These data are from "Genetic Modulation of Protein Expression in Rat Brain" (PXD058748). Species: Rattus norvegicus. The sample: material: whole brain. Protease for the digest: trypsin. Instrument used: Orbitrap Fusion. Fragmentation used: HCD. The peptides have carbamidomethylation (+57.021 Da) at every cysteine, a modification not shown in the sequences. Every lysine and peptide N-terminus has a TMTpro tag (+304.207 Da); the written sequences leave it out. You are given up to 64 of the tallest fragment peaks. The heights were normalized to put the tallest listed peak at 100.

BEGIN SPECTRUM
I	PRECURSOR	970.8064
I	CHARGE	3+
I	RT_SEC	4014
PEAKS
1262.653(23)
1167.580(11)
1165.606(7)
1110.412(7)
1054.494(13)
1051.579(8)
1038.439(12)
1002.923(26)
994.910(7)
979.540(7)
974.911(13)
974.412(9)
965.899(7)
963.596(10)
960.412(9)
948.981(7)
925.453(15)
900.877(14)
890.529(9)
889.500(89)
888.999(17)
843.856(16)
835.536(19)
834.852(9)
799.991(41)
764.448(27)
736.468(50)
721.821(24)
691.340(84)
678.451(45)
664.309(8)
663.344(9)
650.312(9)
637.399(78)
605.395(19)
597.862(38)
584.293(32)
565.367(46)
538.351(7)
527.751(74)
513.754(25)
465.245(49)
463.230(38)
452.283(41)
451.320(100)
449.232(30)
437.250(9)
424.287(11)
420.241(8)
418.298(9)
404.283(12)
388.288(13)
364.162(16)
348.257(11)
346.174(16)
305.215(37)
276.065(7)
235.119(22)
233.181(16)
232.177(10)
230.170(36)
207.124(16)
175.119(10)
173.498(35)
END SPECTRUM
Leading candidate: CPEPHEICDEDNFGAVVWK - 99%
Modifications: only the fixed ones
Elemental formula: C116[13C]14H194N28[15N]4O39S2
Error: +0.0 ppm
Matched intensity: 54%
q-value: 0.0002
Fragment matches: PH-CO internal (207.124), PH internal (235.119), CD internal (276.065), tag ion (305.215), EPH internal (364.162), a1 (437.250), y1 (451.320), b5^2+ (463.230), b1 (465.245), b6^2+ (527.751), b7^2+ (584.293), y2 (637.399), a3 (663.344), b8^2+ (664.309), b3 (691.340), b9^2+ (721.821), y3 (736.468), b11-H2O^2+ (834.852), y4 (835.536), b11^2+ (843.856), b12^2+ (900.877), b5 (925.453), y6 (963.596), b13-NH3^2+ (965.899), b13^2+ (974.412), b13^2+ isotope (974.911), b14^2+ (1002.923), b15^2+ (1038.439), b6 (1054.494), b7 (1167.580)